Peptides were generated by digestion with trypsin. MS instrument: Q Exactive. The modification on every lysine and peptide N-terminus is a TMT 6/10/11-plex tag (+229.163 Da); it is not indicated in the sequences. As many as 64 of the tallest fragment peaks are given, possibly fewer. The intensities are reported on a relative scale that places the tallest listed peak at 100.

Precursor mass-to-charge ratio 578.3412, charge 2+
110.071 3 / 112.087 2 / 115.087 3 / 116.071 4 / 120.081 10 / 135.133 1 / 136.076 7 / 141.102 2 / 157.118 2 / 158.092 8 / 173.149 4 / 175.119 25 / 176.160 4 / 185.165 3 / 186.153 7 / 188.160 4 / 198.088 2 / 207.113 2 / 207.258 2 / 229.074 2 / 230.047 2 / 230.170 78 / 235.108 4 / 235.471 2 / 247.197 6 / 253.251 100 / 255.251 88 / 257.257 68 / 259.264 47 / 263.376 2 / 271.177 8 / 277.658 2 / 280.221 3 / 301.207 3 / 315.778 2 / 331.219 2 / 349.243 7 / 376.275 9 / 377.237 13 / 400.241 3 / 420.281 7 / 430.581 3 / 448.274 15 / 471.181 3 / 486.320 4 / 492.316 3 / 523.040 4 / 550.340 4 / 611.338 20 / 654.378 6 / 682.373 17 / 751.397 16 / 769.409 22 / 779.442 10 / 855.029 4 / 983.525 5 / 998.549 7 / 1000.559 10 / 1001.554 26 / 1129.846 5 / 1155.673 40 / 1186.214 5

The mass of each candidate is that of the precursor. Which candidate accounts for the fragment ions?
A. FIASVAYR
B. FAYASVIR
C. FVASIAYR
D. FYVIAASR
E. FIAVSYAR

Select B (FAYASVIR). b and y ions matched in the spectrum: 3 for A, 7 for B, 3 for C, 3 for D and 3 for E.

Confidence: 98%
Assigned peaks:
* 112.087 = immonium R-NH3
* 120.081 = immonium F
* 136.076 = immonium Y
* 158.092 = y1-NH3
* 175.119 = y1
* 230.170 = cleaved tag
* 271.177 = y2-NH3
* 349.243 = a1
* 377.237 = b1
* 420.281 = a2
* 448.274 = b2
* 611.338 = b3
* 654.378 = a4
* 682.373 = b4
* 751.397 = b5-H2O
* 769.409 = b5
* 779.442 = y7
* 1155.673 = p